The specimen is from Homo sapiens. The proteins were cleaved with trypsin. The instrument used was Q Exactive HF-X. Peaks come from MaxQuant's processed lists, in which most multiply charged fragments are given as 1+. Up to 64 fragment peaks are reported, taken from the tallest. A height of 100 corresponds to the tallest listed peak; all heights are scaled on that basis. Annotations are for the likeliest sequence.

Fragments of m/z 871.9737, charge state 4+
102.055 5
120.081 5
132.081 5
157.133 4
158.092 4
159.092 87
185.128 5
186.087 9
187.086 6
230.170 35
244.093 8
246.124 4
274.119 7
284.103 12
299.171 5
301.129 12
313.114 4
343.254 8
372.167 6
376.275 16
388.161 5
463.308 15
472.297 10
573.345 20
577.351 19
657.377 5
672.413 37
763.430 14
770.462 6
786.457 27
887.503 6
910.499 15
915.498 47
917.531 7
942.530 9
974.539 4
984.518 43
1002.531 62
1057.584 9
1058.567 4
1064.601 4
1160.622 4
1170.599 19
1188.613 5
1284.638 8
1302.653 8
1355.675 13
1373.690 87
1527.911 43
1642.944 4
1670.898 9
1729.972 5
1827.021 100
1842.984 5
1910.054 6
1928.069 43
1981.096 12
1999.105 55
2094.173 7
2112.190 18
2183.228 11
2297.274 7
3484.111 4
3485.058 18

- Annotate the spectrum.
  y(1) (376.275) | y(2) (463.308) | y(3) (577.351) | y(4) (763.430) | y(5) (910.499) | y(8) (1527.911) | y(9) (1642.944) | y(10) (1729.972) | y(11) (1827.021) | y(12) (1928.069) | y(13) (1999.105) | y(14) (2112.190) | y(15) (2183.228) | y(16) (2297.274) | b(1) (343.254) | b(2) (472.297) | b(3) (573.345) | b(4) (672.413) | b(5) (786.457) | b(6) (915.498) | b(7) (1002.531) | b(8) (1188.613) | b(9) (1302.653) | b(10) (1373.690) | y(12)-H2O (1910.054) | y(13)-H2O (1981.096) | y(14)-H2O (2094.173) | b(7)-H2O (984.518) | b(8)-H2O (1170.599) | b(9)-H2O (1284.638) | b(10)-H2O (1355.675) | a(6) (887.503) | a(7) (974.539) | a(8) (1160.622) | int AL-CO (157.133) | int NA-CO (158.092) | int AL (185.128) | int NA (186.087) | int NE (244.093) | int SW-CO (246.124) | int SW (274.119) | int NAL (299.171) | int WN (301.129) | int WNA (372.167) | int SWN (388.161) | int PSDK[+229.1629] (657.377) | int PSDK[+229.1629]L (770.462) | int PSDK[+229.1629]LF (917.531) | immonium E (102.055) | immonium F (120.081) | immonium W (159.092) | intact tag (230.170)

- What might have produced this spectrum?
  [+229.1629]-IETVNESWNALATPSDK[+229.1629]LFFWNSK[+229.1629] (prob. 99%)

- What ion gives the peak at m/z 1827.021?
  Assignment for m/z 1827.021: y(11), i.e. the last 11 residues (PSDKLFFWNSK), charge 1+.